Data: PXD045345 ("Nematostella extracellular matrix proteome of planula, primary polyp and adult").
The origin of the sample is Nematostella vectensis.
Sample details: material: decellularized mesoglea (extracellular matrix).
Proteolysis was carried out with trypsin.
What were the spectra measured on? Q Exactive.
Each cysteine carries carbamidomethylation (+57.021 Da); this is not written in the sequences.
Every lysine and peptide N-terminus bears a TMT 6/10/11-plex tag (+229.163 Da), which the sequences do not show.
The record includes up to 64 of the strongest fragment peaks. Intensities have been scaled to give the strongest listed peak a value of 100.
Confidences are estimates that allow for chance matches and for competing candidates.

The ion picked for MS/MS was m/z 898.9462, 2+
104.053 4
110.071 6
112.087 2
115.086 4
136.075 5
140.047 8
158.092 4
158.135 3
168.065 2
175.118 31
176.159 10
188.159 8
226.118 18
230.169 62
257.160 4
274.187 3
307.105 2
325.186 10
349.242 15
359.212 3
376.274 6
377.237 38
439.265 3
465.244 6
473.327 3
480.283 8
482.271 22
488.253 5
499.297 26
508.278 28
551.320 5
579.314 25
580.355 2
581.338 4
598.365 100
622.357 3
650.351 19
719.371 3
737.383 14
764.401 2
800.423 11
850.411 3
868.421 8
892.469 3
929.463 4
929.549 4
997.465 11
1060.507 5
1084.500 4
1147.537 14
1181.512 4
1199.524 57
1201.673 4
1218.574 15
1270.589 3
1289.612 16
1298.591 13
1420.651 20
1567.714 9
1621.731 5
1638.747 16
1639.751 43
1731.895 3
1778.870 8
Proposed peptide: FMAASMESDVPQVR (99%)
Modified residues: only the fixed ones
Formula: C74[13C]4H126N19[15N]O24S2
Precursor mass error: -1.2 ppm
Protein match: Nuclear cap-binding protein subunit 1 (NEMVEDRAFT_v1g193215, A7ST09)
Precursor neutral mass: 1795.878 Da
Ion assignments:
* 175.118 = y1
* 274.187 = y2
* 499.297 = y4
* 598.365 = y5
* 800.423 = y7
* 929.463 = y8
* 1060.507 = y9
* 1147.537 = y10
* 1218.574 = y11
* 1289.612 = y12
* 1420.651 = y13
* 377.237 = b1
* 508.278 = b2
* 579.314 = b3
* 650.351 = b4
* 737.383 = b5
* 868.421 = b6
* 997.465 = b7
* 1084.500 = b8
* 1199.524 = b9
* 1298.591 = b10
* 158.092 = y1-17
* 257.160 = y2-17
* 482.271 = y4-17
* 581.338 = y5-17
* 719.371 = b5-18
* 850.411 = b6-18
* 1181.512 = b9-18
* 349.242 = a1
* 480.283 = a2
* 551.320 = a3
* 622.357 = a4
* 1270.589 = a10
* 226.118 = internal-PQ
* 325.186 = internal-VPQ
* 104.053 = Imm-M
* 112.087 = Imm-R-17
* 230.169 = whole tag